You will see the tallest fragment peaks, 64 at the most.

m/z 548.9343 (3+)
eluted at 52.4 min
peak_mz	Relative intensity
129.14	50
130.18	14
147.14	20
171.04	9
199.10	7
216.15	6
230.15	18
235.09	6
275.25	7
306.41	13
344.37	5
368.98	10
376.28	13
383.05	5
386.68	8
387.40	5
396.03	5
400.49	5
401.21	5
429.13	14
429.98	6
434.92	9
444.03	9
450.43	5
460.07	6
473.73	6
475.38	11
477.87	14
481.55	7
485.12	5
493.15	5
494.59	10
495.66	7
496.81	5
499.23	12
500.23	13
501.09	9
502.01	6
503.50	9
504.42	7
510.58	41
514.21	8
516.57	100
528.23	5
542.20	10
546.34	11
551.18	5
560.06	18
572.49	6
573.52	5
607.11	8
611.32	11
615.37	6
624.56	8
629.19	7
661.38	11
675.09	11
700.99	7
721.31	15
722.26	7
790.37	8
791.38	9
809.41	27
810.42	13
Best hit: S[Phospho]ETELSKEDAVTKK, probability 70% or SETELS[Phospho]KEDAVTKK, probability 20%
Same sequence; the site is what is uncertain.
Protein's organism: Saccharomyces cerevisiae | Neutral mass: 1643.781 Da
Fragment matches for the leading candidate:
ion	m/z
y1-H2O+	129.14
y1+	147.14
b2-H3PO4+	199.10
y2+	275.25
y3+	376.28
b4-H3PO4+	429.13
b8-H3PO4++	444.03
y4+	475.38
y9++	503.50
parent-H3PO4+++	516.57
y5+	546.34
y10++	560.06
y11++	624.56
y6+	661.38
y12++	675.09
b13-H3PO4++	700.99
y7+	790.37

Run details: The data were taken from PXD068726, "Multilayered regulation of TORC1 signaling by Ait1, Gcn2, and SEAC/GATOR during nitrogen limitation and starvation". Material from Saccharomyces cerevisiae was analysed. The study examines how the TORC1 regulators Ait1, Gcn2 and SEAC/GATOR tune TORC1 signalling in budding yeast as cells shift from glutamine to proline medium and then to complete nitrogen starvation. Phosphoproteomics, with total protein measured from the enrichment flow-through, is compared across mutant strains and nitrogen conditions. Digestion was done with trypsin. Run on Orbitrap Fusion Lumos. Expect fragment mass errors of up to 0.5 m/z.